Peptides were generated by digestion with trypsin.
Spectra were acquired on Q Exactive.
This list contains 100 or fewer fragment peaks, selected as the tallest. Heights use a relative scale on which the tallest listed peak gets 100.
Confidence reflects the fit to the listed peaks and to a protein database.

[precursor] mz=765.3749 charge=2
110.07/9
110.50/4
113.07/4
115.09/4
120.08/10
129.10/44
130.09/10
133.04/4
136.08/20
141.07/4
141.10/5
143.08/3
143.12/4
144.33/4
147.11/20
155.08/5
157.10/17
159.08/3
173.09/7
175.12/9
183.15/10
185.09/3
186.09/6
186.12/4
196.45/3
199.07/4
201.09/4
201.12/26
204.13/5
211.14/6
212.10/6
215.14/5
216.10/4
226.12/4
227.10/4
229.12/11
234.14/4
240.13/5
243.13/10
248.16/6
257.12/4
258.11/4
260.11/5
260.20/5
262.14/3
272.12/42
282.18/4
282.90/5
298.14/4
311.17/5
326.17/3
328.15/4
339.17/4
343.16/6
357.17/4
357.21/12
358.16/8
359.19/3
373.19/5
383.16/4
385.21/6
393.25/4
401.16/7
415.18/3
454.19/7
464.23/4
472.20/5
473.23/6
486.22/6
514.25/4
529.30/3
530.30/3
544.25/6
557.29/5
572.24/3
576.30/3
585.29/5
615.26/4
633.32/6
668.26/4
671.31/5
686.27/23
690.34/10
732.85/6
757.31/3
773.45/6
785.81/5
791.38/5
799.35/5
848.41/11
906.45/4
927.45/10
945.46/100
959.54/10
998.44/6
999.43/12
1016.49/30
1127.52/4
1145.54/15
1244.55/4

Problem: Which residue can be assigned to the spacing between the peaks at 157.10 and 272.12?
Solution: That is a gap of 115.02, so it matches aspartate (D) (residue mass 115.03).

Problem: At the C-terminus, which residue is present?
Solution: The residue is lysine (K).

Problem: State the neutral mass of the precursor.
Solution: 1528.735 Da, where the mass equals 2 times (m/z − 1.00728).

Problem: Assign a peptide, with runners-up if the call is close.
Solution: {"GVDIEAPGTGGGGSDLK": 0.99}

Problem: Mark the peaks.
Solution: 129.10 a2+, 130.09 y1-NH3+, 141.07 internal GT-H2O, 147.11 y1+, 155.08 internal PG, 157.10 b2+, 159.08 internal GT, 173.09 internal EA-CO, 201.09 internal EA, 201.12 internal DI-CO, 215.14 internal IE-CO, 216.10 internal GTG, 226.12 internal APG, 229.12 internal DI, 243.13 internal IE, 260.20 y2+, 272.12 b3+, 298.14 internal EAP, 357.21 y3-H2O+, 358.16 internal DIE, 385.21 b4+, 464.23 y11-H2O++, 473.23 y11++, 514.25 b5+, 557.29 a6+, 576.30 y6+, 585.29 b6+, 633.32 y7+, 690.34 y8+, 791.38 y9+, 848.41 y10+, 927.45 y11-H2O+, 945.46 y11+, 1016.49 y12+, 1127.52 y13-H2O+, 1145.54 y13+

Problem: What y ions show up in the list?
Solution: y1, y2, y6, y7, y8, y9, y10, y11, y12 and y13.

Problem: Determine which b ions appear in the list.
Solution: b2, b3, b4, b5 and b6.